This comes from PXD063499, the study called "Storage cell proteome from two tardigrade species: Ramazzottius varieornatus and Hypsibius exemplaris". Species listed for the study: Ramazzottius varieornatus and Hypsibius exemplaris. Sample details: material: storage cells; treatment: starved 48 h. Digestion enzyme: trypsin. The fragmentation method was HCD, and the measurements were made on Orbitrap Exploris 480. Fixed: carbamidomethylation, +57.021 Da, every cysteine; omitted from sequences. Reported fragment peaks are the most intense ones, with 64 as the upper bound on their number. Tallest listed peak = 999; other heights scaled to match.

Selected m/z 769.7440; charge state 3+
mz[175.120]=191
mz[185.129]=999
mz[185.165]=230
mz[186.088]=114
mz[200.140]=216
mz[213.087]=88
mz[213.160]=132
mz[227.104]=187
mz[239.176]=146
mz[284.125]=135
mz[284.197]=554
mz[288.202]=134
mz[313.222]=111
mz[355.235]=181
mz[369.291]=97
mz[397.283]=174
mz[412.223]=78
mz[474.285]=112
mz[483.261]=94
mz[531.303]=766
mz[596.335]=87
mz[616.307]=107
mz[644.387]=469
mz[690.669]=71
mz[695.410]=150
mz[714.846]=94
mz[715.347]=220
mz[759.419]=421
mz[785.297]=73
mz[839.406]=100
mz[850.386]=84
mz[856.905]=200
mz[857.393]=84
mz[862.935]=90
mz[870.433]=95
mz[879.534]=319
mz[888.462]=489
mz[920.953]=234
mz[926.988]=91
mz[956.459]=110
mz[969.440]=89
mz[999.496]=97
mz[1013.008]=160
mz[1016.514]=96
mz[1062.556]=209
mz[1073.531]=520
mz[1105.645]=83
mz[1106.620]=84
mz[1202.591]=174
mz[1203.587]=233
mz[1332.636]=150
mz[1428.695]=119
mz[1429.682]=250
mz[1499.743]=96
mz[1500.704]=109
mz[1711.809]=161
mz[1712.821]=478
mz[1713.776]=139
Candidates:
1. LAVIAKPDAPEEGQEDIGWLR, 90%
Mods: none
Molecular formula: C103H163N27O33
Calculated mass: 2306.1907 Da
Share of listed intensity explained: 68%
Bond coverage: 15 of 20
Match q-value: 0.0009
From protein: Vacuolar protein sorting-associated protein 13 (RvY_17060-1, A0A1D1W7X1)
Protein positions: 567-587
Precursor neutral mass: 2306.210 Da
Peak annotations: y1 (175.120), b2 (185.129), VI-CO internal (185.165), GQ internal (186.088), AK internal (200.140), PD internal (213.087), VI internal (213.160), PE internal (227.104), PDA internal (284.125), b3 (284.197), y2 (288.202), IAK internal (313.222), AVIA internal (355.235), a4 (369.291), b4 (397.283), AKPD internal (412.223), y3 (474.285), y4 (531.303), y5 (644.387), y12^2 (714.846), y6 (759.419), y7-H2O (870.433), b9 (879.534), y7 (888.462), y8-NH3 (999.496), y8 (1016.514), y9 (1073.531), b11 (1105.645), y10 (1202.591), y10 iso1 (1203.587), y12 (1428.695), y15 (1711.809)